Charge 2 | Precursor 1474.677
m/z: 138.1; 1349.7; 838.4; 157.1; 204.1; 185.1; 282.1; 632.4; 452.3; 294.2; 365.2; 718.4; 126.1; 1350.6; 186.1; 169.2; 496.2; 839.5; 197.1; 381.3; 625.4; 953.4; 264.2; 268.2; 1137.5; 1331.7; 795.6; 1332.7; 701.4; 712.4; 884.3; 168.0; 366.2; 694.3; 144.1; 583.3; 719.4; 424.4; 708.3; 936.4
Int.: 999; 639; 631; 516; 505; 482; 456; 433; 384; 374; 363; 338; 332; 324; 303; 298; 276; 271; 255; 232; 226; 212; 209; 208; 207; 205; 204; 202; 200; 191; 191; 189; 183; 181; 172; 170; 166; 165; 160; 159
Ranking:
1. SPPVAMETASTGMAAVPDALDHS[Phospho]PSSTLK - very strong
Intensity explained: 52%
Backbone bonds with an ion: 10 of 28
Neutral mass: 2947.339 Da
Fragment assignments: 632.4: y6 | 936.4: y8 | 185.1: b2 | 282.1: b3 | 381.3: b4 | 452.3: b5 | 583.3: b6 | 712.4: b7 | 884.3: b9 | 1331.7: b14 | 701.4: y7-H3PO4 | 838.4: y8-H3PO4 | 1137.5: y11-H3PO4 | 1349.7: y13-H3PO4 | 264.2: b3-H2O | 694.3: b7-H2O | 157.1: a2 | 424.4: a5 | 953.4: b10-H2O or y9-H3PO4 | 839.5: y8-H3PO4 iso1 | 1332.7: b14 iso1

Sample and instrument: This sample is of Mus musculus origin. The data come from Orbitrap Fusion Lumos. Fragment masses are of low resolution, good to about 0.5 m/z.